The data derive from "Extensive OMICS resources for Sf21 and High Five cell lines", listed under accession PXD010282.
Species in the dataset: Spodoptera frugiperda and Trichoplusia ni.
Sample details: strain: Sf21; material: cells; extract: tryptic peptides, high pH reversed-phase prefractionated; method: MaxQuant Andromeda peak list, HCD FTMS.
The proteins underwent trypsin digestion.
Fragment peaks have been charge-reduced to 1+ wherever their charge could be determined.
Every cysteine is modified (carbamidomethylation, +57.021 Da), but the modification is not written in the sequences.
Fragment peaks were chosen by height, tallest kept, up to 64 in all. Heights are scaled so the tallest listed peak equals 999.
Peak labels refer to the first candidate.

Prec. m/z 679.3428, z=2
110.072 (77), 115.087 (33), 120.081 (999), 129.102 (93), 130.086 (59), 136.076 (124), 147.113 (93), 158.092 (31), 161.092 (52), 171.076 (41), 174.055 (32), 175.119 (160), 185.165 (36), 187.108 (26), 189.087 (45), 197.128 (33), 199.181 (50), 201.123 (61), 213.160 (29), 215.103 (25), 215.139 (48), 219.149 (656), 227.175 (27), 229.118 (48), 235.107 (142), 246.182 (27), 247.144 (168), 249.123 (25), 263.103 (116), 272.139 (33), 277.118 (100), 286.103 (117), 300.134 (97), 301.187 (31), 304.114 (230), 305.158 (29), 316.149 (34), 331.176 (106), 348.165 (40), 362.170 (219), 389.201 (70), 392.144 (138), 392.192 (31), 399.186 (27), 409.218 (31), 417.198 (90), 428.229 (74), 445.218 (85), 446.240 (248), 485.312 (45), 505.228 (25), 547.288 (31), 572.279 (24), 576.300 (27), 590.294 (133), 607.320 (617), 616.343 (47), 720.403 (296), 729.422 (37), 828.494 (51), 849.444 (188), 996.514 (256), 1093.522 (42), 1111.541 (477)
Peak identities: y_1 = 175.12, y_3 = 409.22, y_5 = 607.32, y_6 = 720.40, y_7 = 849.44, y_8 = 996.51, y_9 = 1111.54, b_2 = 247.14, b_3 = 362.17, y_1-NH3 = 158.09, y_2-NH3 = 305.16, y_3-NH3 = 392.19, y_5-NH3 = 590.29, y_9-H2O = 1093.52, a_2 = 219.15, int(TS-CO) = 161.09, int(TS-H2O) = 171.08, int(VD-CO) = 187.11, int(TS) = 189.09, int(VD) = 215.10, int(SF) = 235.11, int(FE-CO) = 249.12, int(DF) = 263.10, int(FE) = 277.12, int(DFE) = 392.14, int(DFEI) = 505.23, imm F = 120.08
Call: FVDFEIPTSFR
P(correct): 0.99
Mods: none
Theoretical neutral mass: 1356.6714 Da
Error: -0.3 ppm
Share of listed intensity explained: 68%
Backbone bonds with an ion: 7 of 10
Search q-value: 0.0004
Observed mass: 1356.671 Da
Termini: one end was not made by the enzyme